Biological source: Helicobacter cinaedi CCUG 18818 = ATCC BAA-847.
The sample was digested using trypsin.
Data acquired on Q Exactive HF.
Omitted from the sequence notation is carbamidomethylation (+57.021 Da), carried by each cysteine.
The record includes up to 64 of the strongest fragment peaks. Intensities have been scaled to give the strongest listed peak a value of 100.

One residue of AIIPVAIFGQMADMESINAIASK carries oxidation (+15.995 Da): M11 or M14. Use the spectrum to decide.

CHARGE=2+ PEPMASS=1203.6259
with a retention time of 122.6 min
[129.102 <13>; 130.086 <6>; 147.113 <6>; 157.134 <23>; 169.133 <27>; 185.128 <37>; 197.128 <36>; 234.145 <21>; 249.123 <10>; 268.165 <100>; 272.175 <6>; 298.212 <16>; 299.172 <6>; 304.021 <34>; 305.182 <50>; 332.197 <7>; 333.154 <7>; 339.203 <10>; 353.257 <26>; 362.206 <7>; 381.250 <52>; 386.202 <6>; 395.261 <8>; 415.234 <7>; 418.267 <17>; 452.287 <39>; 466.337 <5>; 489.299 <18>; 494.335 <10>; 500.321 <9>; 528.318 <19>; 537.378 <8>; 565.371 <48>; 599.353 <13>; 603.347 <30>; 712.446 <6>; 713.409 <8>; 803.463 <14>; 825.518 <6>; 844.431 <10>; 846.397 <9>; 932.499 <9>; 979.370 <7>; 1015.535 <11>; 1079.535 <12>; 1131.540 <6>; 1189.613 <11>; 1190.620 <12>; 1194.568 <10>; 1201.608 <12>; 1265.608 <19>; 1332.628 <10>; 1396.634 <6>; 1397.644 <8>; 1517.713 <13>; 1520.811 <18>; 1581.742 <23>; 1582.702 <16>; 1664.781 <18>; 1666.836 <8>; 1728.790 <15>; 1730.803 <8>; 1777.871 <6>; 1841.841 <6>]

Site assignment: M14 (AIIPVAIFGQMADM(ox)ESINAIASK). The evidence from y10 at 1079.535, y11 at 1194.568 and y12 at 1265.608 fits M14 and not M11.

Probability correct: 99%
Fragment assignments:
129.102  y1-18
130.086  y1-17
147.113  y1
157.134  a2
185.128  b2
234.145  y2
268.165  internal PVA
298.212  b3
299.172  internal INA
305.182  y3
332.197  internal AIF
333.154  internal FGQ
381.250  internal IPVA
386.202  internal SINA
395.261  b4
418.267  y4
466.337  a5
489.299  y5
494.335  b5
528.318  internal PVAIF
537.378  a6
565.371  b6
603.347  y6
803.463  y8
825.518  b8
932.499  y9
1015.535  y10-64
1079.535  y10
1194.568  y11
1201.608  y12-64
1265.608  y12
1396.634  y13
1397.644  y13 isotope
1581.742  y15
1728.790  y16
1777.871  y17-64
1841.841  y17